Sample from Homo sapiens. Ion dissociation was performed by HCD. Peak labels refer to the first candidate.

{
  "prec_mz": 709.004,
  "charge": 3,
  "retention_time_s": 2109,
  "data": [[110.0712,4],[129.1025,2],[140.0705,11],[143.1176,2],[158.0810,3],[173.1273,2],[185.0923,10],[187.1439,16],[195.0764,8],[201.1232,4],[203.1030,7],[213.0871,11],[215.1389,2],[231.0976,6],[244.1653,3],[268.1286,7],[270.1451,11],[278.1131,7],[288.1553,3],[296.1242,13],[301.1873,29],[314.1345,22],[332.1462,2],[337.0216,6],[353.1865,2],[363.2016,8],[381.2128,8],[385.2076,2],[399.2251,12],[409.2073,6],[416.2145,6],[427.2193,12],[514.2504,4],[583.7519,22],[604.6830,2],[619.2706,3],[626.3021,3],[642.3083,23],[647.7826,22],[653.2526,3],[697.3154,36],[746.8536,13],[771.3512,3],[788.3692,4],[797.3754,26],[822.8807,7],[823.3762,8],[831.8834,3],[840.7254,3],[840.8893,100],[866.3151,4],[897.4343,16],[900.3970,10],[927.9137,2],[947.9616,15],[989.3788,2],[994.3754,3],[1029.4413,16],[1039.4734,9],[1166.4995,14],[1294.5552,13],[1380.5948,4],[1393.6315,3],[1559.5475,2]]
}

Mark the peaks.
840.8893 -> y16²⁺ | 697.3154 -> y13²⁺ | 301.1873 -> y3 | 797.3754 -> y15²⁺ | 642.3083 -> y6 | 583.7519 -> y10²⁺ | 314.1345 -> b3-H2O | 647.7826 -> y12²⁺ | 1029.4413 -> y9 | 187.1439 -> internal TI-CO | 897.4343 -> y17²⁺ | 947.9616 -> y18²⁺ | 1166.4995 -> y10 | 746.8536 -> y14²⁺ | 1294.5552 -> y12 | 427.2193 -> b4-H2O | 270.1451 -> internal STV-H2O | 213.0871 -> b2-H2O | 900.3970 -> y8 | 203.1030 -> a2 | 416.2145 -> y4 | 231.0976 -> b2 | 110.0712 -> imm H | 201.1232 -> internal IS | 788.3692 -> y15-H2O²⁺ | 514.2504 -> b5-H2O | 771.3512 -> y7 | 288.1553 -> internal STV | 244.1653 -> y2 | 1393.6315 -> y13 | 619.2706 -> y11²⁺ | 831.8834 -> y16-H2O²⁺ | 332.1462 -> b3 | 215.1389 -> internal TI | 129.1025 -> y1-H2O | 173.1273 -> internal IS-CO

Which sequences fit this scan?
ETTISTVVGAHEEEPEDGPK (confidence 99%)

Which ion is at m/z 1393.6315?
At m/z 1393.6315 the ion is y13, which denotes the last 13 residues (VGAHEEEPEDGPK), charge 1+.

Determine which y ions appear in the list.
y2, y3, y4, y6, y7, y8, y9, y10, y11, y12, y13, y14, y15, y16, y17 and y18.

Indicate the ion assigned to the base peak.
Ion: y16²⁺. m/z: 840.8893. Corresponds to the last 16 residues (STVVGAHEEEPEDGPK), charge 2+.

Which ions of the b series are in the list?
b2 and b3.